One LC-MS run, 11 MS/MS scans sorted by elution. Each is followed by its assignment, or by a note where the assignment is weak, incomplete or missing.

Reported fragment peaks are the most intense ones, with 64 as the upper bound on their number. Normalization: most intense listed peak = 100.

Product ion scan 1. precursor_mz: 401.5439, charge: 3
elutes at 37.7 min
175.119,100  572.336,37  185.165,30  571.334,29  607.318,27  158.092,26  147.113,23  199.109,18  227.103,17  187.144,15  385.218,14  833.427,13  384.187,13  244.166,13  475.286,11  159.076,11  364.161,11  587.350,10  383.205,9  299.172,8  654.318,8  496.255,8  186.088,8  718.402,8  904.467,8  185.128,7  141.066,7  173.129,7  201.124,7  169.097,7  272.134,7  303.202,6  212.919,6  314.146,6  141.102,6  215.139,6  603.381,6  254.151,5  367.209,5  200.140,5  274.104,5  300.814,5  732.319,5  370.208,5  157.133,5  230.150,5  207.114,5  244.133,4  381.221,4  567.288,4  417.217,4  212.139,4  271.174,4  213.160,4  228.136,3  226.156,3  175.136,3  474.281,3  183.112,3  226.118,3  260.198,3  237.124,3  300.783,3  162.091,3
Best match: NALAPEPEHPK
Chance of being right: 99%
Other contenders: none in contention
Calculated monoisotopic mass: 1201.6091 Da | Bonds covered: 7 of 10 | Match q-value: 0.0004 | Protein: Adenylate kinase 2, mitochondrial (Ak2, A6ISG8) | Neutral mass: 1201.610 Da | Termini: one end was not made by the enzyme | Order not shown by the fragments: N1-A2, P5-E6, P7-E8
Matched peaks:
| m/z | ion |
|---|---|
| 147.113 | y1 |
| 158.092 | a2 |
| 186.088 | b2 |
| 226.156 | y2-H2O |
| 244.166 | y2 |
| 271.174 | a3 |
| 299.172 | b3 |
| 364.161 | PEH internal |
| 370.208 | b4 |
| 381.221 | y3 |
| 417.217 | y7^2 |
| 607.318 | y5 |
| 833.427 | y7 |
| 904.467 | y8 |

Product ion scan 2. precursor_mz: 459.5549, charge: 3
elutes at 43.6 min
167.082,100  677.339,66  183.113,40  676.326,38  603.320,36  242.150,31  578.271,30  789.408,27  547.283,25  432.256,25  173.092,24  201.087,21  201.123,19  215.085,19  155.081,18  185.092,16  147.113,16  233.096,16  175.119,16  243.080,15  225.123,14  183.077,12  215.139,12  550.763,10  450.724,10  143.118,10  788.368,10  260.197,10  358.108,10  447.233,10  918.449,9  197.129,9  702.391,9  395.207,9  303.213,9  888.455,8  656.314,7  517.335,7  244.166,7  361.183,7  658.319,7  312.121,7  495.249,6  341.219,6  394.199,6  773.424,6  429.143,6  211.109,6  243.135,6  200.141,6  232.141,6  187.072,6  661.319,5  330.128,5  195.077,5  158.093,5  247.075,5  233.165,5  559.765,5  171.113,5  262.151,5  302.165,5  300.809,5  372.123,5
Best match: EVEMDAVGK(cam)EGR
Chance of being right: 40%
Other contenders: none in contention
Neutral mass: 1375.643 Da
Matched peaks:
| m/z | ion |
|---|---|
| 158.093 | y1-NH3 |
| 175.119 | y1 |
| 201.123 | a2 |
| 211.109 | b2-H2O |
| 232.141 | y2 |
| 302.165 | y5^2 |
| 361.183 | y3 |
| 603.320 | y5 |
| 702.391 | y6 |
| 773.424 | y7 |
| 888.455 | y8 |

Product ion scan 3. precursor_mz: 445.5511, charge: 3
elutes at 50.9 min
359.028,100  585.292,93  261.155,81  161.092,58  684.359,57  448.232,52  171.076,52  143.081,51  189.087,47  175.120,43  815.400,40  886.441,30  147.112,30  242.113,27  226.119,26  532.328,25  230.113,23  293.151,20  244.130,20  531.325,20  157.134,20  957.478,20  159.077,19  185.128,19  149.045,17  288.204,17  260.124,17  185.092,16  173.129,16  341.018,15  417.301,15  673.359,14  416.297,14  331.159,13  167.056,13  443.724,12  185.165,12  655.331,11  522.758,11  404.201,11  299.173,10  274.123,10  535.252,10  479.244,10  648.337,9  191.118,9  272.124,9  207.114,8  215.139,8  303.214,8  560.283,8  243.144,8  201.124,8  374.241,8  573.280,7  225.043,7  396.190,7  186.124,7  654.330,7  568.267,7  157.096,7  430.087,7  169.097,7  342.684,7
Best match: STTSAAMVHC(cam)LR isolated at M+1
Chance of being right: 99%
Other contenders: none in contention
Calculated monoisotopic mass: 1332.6278 Da | Bonds covered: 10 of 11 | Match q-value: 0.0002 | Protein: Carboxylic ester hydrolase (rCG_44286, A6KD47) | Neutral mass: 1333.631 Da (M+1 peak) | Order not shown by the fragments: S1-T2
Matched peaks:
| m/z | ion |
|---|---|
| 143.081 | AA internal |
| 159.077 | SA internal |
| 161.092 | a2 |
| 171.076 | b2-H2O |
| 175.120 | y1 |
| 189.087 | b2 |
| 230.113 | SAA internal |
| 242.113 | TSA-H2O internal |
| 260.124 | TSA internal |
| 272.124 | b3-H2O |
| 274.123 | C(cam)L internal |
| 288.204 | y2 |
| 293.151 | y4^2 |
| 331.159 | TSAA internal |
| 342.684 | y5^2 |
| 443.724 | y7^2 |
| 448.232 | y3 |
| 479.244 | y8^2 |
| 522.758 | y9^2 |
| 568.267 | y4-NH3 |
| 573.280 | y10^2 |
| 585.292 | y4 |
| 684.359 | y5 |
| 815.400 | y6 |
| 886.441 | y7 |
| 957.478 | y8 |

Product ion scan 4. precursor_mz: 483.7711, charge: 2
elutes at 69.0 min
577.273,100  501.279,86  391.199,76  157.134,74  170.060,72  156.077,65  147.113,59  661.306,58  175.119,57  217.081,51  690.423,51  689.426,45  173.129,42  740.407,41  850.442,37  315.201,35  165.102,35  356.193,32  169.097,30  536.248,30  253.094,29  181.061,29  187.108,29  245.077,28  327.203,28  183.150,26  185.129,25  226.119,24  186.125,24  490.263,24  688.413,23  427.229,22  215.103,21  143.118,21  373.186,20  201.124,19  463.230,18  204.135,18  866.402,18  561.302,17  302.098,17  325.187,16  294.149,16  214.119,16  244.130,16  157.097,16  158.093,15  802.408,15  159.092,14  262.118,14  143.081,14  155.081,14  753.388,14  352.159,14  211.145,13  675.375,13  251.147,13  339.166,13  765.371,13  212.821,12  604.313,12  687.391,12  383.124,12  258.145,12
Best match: AIQNLASIH
Chance of being right: 60%
Other contenders: none in contention
Neutral mass: 965.528 Da
Matched peaks:
| m/z | ion |
|---|---|
| 156.077 | y1 |
| 157.134 | a2 |
| 185.129 | b2 |
| 214.119 | y4^2 |
| 356.193 | y3 |
| 427.229 | b4 |

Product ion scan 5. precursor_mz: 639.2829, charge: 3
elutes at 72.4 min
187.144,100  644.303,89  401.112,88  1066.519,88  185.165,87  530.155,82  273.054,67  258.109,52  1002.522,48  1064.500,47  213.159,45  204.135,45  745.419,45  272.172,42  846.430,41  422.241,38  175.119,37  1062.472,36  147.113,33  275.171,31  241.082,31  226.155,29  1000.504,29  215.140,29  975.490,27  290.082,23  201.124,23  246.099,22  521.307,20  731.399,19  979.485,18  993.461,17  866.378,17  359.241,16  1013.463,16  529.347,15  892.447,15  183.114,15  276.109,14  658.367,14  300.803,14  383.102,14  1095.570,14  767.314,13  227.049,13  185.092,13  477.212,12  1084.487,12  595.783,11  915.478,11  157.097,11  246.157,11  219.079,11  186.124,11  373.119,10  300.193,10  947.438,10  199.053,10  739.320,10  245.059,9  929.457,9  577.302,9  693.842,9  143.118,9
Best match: C(pyrocam)EQEVPKDC(cam)EHVFAGK
Chance of being right: 75%
Other contenders: none in contention
Neutral mass: 1914.827 Da
Matched peaks:
| m/z | ion |
|---|---|
| 147.113 | y1 |
| 186.124 | y2-H2O |
| 204.135 | y2 |
| 245.059 | a2 |
| 273.054 | b2 |
| 275.171 | y3 |
| 373.119 | a3 |
| 383.102 | b3-H2O |
| 401.112 | b3 |
| 422.241 | y4 |
| 521.307 | y5 |
| 530.155 | b4 |
| 595.783 | y10^2 |
| 644.303 | y11^2 |
| 658.367 | y6 |
| 693.842 | y12^2 |
| 767.314 | PKDC(cam)EH internal |
| 947.438 | y8 |
| 1062.472 | y9 |

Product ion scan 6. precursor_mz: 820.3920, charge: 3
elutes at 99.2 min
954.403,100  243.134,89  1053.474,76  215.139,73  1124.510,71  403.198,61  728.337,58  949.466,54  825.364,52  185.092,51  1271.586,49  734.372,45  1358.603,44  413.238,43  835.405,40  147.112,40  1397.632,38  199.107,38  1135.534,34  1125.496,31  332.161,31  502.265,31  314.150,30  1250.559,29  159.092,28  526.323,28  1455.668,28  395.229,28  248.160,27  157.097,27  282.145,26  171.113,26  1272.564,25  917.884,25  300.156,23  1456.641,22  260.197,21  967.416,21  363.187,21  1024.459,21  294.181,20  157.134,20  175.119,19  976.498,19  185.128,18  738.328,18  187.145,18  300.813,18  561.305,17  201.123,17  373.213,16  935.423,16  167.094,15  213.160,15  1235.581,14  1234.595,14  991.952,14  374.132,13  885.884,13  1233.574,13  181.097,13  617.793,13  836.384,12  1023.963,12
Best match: TPTLIVYGDQDPM(ox)GSSSFQHLK with a sodium ion in place of a proton (+21.982 Da) (unlocalised)
Chance of being right: 35%
Other contenders: none in contention
Neutral mass: 2458.154 Da
Matched peaks:
| m/z | ion |
|---|---|
| 147.112 | y1 |
| 171.113 | a2 |
| 181.097 | b2-H2O |
| 199.107 | b2 |
| 260.197 | y2 |
| 282.145 | b3-H2O |
| 300.156 | b3 |
| 395.229 | b4-H2O |
| 413.238 | b4 |
| 526.323 | b5 |
| 617.793 | y11^2 |
| 885.884 | y16-CH4SO^2 |
| 917.884 | y16^2 |
| 935.423 | y17-CH4SO^2 |
| 967.416 | y17^2 |
| 1023.963 | y18^2 |
| 1024.459 | y18^2 M+1 |
| 1234.595 | y11 |

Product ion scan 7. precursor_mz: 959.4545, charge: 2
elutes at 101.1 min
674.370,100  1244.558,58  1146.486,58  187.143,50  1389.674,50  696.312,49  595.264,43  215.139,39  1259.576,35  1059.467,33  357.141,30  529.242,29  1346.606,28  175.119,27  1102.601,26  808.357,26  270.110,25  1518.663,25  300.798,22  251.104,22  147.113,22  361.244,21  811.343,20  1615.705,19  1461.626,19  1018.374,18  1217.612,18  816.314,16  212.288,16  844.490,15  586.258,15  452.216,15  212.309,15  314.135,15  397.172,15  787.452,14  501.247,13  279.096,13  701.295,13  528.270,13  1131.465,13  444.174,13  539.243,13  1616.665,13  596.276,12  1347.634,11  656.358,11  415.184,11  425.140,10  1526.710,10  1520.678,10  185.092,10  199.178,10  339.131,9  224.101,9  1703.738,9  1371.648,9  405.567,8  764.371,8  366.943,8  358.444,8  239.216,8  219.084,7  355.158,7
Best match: DYLHGDN(deam)SDIIPTDTIK
Chance of being right: 99%
Other contenders: none in contention
Calculated monoisotopic mass: 1916.9004 Da | Bonds covered: 11 of 16 | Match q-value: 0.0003 | Protein: Uricase (Uox, P09118) | Neutral mass: 1916.894 Da | Order not shown by the fragments: D1-Y2, S8-D9, P12-D14, T15-I16
Matched peaks:
| m/z | ion |
|---|---|
| 147.113 | y1 |
| 251.104 | a2 |
| 279.096 | b2 |
| 314.135 | PTD internal |
| 361.244 | y3 |
| 415.184 | PTDT internal |
| 425.140 | HGDN(deam) internal |
| 501.247 | a4 |
| 528.270 | PTDTI internal |
| 529.242 | b4 |
| 586.258 | b5 |
| 656.358 | y6-H2O |
| 674.370 | y6 |
| 701.295 | b6 |
| 787.452 | y7 |
| 816.314 | b7 |
| 1018.374 | b9 |
| 1102.601 | y10 |
| 1131.465 | b10 |
| 1217.612 | y11 |
| 1244.558 | b11 |
| 1371.648 | y13-H2O |
| 1389.674 | y13 |
| 1526.710 | y14 |

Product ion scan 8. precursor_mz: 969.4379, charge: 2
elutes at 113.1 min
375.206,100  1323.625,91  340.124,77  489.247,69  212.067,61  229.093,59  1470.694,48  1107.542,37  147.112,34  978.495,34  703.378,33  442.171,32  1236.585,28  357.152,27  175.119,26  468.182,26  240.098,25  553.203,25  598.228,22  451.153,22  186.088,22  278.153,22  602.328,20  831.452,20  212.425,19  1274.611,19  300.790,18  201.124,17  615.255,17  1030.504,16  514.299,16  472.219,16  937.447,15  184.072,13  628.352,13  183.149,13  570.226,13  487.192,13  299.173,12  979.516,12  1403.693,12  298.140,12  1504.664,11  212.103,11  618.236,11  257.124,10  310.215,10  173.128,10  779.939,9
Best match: D(-h2o)GGQQFSEEFQTLNPMK
Chance of being right: 85%
Other contenders: none in contention
Calculated monoisotopic mass: 1936.8625 Da | Bonds covered: 14 of 16 | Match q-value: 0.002 | Protein: Maleylacetoacetate isomerase (Gstz1, P57113) | Neutral mass: 1936.861 Da | Order not shown by the fragments: D1-G3
Matched peaks:
| m/z | ion |
|---|---|
| 147.112 | y1 |
| 184.072 | a3 |
| 186.088 | GQ internal |
| 212.067 | b3 |
| 212.103 | NP internal |
| 257.124 | QQ internal |
| 278.153 | y2 |
| 340.124 | b4 |
| 375.206 | y3 |
| 451.153 | b5-NH3 |
| 468.182 | b5 |
| 472.219 | y4-NH3 |
| 489.247 | y4 |
| 598.228 | b6-NH3 |
| 602.328 | y5 |
| 615.255 | b6 |
| 703.378 | y6 |
| 831.452 | y7 |
| 978.495 | y8 |
| 1107.542 | y9 |
| 1236.585 | y10 |
| 1323.625 | y11 |
| 1470.694 | y12 |

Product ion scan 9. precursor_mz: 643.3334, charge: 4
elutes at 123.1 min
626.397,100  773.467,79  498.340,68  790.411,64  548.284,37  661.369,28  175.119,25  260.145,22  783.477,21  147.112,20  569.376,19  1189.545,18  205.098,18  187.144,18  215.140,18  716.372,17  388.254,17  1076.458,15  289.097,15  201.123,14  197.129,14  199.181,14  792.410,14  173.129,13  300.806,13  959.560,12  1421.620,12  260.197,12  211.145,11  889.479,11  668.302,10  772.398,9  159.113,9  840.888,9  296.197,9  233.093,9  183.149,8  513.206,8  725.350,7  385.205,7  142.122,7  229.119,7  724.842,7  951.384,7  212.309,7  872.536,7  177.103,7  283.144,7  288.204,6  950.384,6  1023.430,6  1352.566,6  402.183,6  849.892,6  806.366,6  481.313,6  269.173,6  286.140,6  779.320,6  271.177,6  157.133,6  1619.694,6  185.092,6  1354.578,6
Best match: MKPSTVVGDHGD(-h2o)EIYSVFGAPILR
Chance of being right: 10%
Other contenders: MKPSTVVGD(-h2o)HGDEIYSVFGAPILR (10%); MKPST(-h2o)VVGDHGDEIYSVFGAPILR (5%)
Positional isomers that this scan does not fully resolve.
Neutral mass: 2569.304 Da
Matched peaks under the best match:
| m/z | ion |
|---|---|
| 173.129 | TV-CO internal |
| 175.119 | y1 |
| 177.103 | FG-CO internal |
| 183.149 | PI-CO internal |
| 185.092 | PS internal |
| 201.123 | TV internal |
| 205.098 | FG internal |
| 211.145 | PI internal |
| 260.145 | b2 |
| 271.177 | y2-NH3 |
| 286.140 | PST internal |
| 288.204 | y2 |
| 385.205 | PSTV internal |
| 481.313 | y4-NH3 |
| 498.340 | y4 |
| 569.376 | y5 |
| 626.397 | y6 |
| 668.302 | b13^2 |
| 724.842 | b14^2 |
| 725.350 | b14^2 M+1 |
| 773.467 | y7 |
| 840.888 | b16-H2O^2 |
| 849.892 | b16^2 |
| 872.536 | y8 |
| 959.560 | y9 |

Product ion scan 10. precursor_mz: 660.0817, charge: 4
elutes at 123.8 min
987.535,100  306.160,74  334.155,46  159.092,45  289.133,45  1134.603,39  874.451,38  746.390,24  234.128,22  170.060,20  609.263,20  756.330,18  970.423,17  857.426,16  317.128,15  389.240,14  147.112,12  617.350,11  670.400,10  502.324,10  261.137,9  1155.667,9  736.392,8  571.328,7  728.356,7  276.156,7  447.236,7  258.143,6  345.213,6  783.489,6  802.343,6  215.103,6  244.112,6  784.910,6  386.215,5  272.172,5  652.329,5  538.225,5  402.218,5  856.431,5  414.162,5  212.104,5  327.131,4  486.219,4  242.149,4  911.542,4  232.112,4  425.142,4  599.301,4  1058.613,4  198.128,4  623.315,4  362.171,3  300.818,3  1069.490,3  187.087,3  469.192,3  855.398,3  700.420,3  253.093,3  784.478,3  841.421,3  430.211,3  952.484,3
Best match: DHGDLAFVDVPNDSPFQIVK(cam)NPR
Chance of being right: 90%
Other contenders: none in contention
Calculated monoisotopic mass: 2636.2983 Da | Bonds covered: 17 of 22 | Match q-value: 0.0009 | Protein: Arginase-1 (Arg1, P07824) | Neutral mass: 2636.298 Da | Order not shown by the fragments: D1-H2, G3-D4, N12-S14, P22-R23
Matched peaks:
| m/z | ion |
|---|---|
| 253.093 | b2 |
| 272.172 | y2 |
| 386.215 | y3 |
| 425.142 | b4 |
| 538.225 | b5 |
| 571.328 | y4 |
| 609.263 | b6 |
| 670.400 | y5 |
| 736.392 | y12^2 |
| 756.330 | b7 |
| 783.489 | y6 |
| 784.910 | y13^2 |
| 855.398 | b8 |
| 911.542 | y7 |
| 970.423 | b9 |
| 1058.613 | y8 |
| 1069.490 | b10 |
| 1155.667 | y9 |

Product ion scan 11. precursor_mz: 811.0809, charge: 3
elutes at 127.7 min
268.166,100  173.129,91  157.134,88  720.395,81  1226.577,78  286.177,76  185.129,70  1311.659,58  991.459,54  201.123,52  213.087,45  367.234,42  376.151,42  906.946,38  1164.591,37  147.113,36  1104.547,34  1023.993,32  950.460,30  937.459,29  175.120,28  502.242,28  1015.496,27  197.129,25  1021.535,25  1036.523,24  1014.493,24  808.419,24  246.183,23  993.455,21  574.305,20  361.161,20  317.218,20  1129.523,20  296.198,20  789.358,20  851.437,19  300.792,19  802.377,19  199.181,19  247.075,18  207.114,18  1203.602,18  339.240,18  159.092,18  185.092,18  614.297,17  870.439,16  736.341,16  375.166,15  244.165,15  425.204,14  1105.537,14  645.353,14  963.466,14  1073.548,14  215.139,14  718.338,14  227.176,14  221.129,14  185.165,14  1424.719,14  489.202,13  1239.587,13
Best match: AITVFSPD(-h2o)GHLFQVEYAQEAVK
Chance of being right: 85%
Other contenders: none in contention
Calculated monoisotopic mass: 2430.2220 Da | Bonds covered: 16 of 21 | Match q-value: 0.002 | Neutral mass: 2430.221 Da | Order not shown by the fragments: A1-I2, P7-G9, A17-E19
Matched peaks:
| m/z | ion |
|---|---|
| 147.113 | y1 |
| 157.134 | a2 |
| 173.129 | TV-CO internal |
| 185.092 | SP internal |
| 185.129 | b2 |
| 197.129 | IT-H2O internal |
| 201.123 | TV internal |
| 215.139 | IT internal |
| 246.183 | y2 |
| 268.166 | b3-H2O |
| 286.177 | b3 |
| 317.218 | y3 |
| 367.234 | b4-H2O |
| 502.242 | PD(-h2o)GHL internal |
| 645.353 | y6 |
| 808.419 | y7 |
| 870.439 | b9 |
| 906.946 | y16^2 |
| 937.459 | y8 |
| 950.460 | y17^2 |
| 1015.496 | y18-NH3^2 |
| 1023.993 | y18^2 |
| 1036.523 | y9 |
| 1073.548 | y19^2 |
| 1164.591 | y10 |
| 1311.659 | y11 |
| 1424.719 | y12 |

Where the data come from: Species sampled: Rattus norvegicus. Liver homogenized in sodium deoxycholate buffer, reduced/alkylated (TCEP, chloroacetamide), trypsin digested, SDB-RPS StageTip cleanup; nanoLC C18 120 min gradient, Q Exactive HF-X DDA top20 HCD positive mode; MaxQuant LFQ. Sample conditions: strain: Sprague-Dawley; material: liver; treatment: none (standard diet alone); dose: 0 mg/kg body weight; medium: standard diet; time: 12 weeks. The digestion used trypsin. For these spectra the fragmentation method was HCD.